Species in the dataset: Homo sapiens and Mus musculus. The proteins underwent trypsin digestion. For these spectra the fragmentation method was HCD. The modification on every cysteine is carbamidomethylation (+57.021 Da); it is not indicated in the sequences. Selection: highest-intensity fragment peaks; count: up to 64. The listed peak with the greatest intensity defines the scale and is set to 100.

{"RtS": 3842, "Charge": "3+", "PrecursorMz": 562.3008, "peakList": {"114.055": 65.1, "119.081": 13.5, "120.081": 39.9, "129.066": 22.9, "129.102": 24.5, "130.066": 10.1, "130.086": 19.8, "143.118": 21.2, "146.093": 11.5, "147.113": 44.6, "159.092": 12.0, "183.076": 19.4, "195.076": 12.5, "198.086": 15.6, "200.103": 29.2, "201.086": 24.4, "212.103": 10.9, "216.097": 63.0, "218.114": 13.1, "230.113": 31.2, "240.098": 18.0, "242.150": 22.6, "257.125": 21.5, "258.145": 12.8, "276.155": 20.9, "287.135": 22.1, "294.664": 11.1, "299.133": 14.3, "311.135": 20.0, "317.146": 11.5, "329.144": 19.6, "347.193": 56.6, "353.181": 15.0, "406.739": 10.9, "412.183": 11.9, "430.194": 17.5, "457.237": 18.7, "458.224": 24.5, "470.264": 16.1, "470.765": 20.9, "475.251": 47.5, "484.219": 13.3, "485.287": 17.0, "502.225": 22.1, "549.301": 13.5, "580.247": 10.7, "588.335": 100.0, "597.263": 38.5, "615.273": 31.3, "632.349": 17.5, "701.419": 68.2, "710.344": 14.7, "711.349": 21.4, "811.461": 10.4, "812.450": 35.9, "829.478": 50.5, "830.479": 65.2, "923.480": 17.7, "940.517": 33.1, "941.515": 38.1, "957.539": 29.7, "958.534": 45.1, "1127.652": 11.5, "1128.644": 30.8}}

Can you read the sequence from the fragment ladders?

The 3+ precursor at m/z 562.3008 corresponds to a neutral mass of 1683.881 Da.

For the y series, read from the C-terminus and start from water plus a proton (19.018):
y1 147.113: +128.095 = K
y2 276.155: +129.042 = E
y3 347.193: +71.038 = A
y4 475.251: +128.058 = Q
y5 588.335: +113.084 = L/I
y6 701.419: +113.084 = L/I
y7 829.478: +128.059 = Q
y8 957.539: +128.061 = Q
y10 1127.652: +170.113 = tentatively A + V, or G + L/I, order unknown
The gap from the last y ion to the whole peptide (MH+) is 557.24, which corresponds to a stretch that the mass alone does not identify

b ladder, starting at 1.007 for a proton, read from the N-terminus:
b1 114.055: +113.048 = A with the terminal +42.01
b2 201.086: +87.031 = S
b3 329.144: +128.058 = Q
b4 430.194: +101.050 = T
b6 615.273: +185.079 = tentatively A + N, or G + Q, order unknown

The complement of y 1127.652 lies 128.05 from b 430.194: Q
The complement of y 1127.652 lies 57.03 from b 615.273: G
The complement of y 957.539 lies 113.08 from b 615.273: L/I

The peptide that matches is [Acetyl]-ASQTQGIQQLLQAEK, with a calculated mass of 1683.879 Da. Telling L from I takes more than these masses.

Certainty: firm
Peak identities: 114.055 b1, 129.102 y1-H2O, 130.066 y2-NH3++, 130.086 y1-NH3, 147.113 y1, 183.076 b2-H2O, 198.086 internal-SQ-H2O, 200.103 internal-QA, 201.086 b2, 212.103 internal-QT-H2O, 216.097 internal-SQ, 230.113 internal-QT, 242.150 internal-IQ, 257.125 internal-QQ, 258.145 y2-H2O, 276.155 y2, 287.135 internal-TQG, 299.133 internal-SQT-H2O, 311.135 b3-H2O, 317.146 internal-SQT, 329.144 b3, 347.193 y3, 412.183 b4-H2O, 430.194 b4, 457.237 y4-H2O, 458.224 y4-NH3, 470.264 y8-H2O++, 475.251 y4, 588.335 y5, 597.263 b6-H2O, 615.273 b6, 701.419 y6, 710.344 b7-H2O, 811.461 y7-H2O, 812.450 y7-NH3, 829.478 y7, 940.517 y8-NH3, 941.515 y8-NH3 isotope, 957.539 y8, 1127.652 y10